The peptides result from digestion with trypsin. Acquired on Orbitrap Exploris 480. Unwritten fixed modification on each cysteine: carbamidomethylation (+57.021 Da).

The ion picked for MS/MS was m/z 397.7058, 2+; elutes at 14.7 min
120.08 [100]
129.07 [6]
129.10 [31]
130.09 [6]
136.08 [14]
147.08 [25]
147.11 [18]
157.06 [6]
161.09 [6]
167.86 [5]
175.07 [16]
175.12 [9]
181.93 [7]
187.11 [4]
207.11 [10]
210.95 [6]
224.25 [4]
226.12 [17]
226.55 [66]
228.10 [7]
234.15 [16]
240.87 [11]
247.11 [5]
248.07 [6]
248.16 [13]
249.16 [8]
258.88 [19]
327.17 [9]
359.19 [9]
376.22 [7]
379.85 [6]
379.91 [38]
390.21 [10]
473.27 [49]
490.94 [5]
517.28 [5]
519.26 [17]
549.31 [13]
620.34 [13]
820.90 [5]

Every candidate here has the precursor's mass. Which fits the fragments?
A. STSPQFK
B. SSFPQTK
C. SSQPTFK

Best fit: B
Totals of matched b and y ions: 1 for A, 6 for B and 3 for C.

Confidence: high
Fragment assignments: 120.08 [F immonium] | 129.10 [y(1)-18] | 130.09 [y(1)-17] | 147.08 [a(2)] | 147.11 [y(1)] | 157.06 [b(2)-18] | 175.07 [b(2)] | 226.12 [internal-PQ] | 248.16 [y(2)] | 327.17 [internal-PQT] | 359.19 [y(3)-17] | 376.22 [y(3)] | 473.27 [y(4)] | 620.34 [y(5)]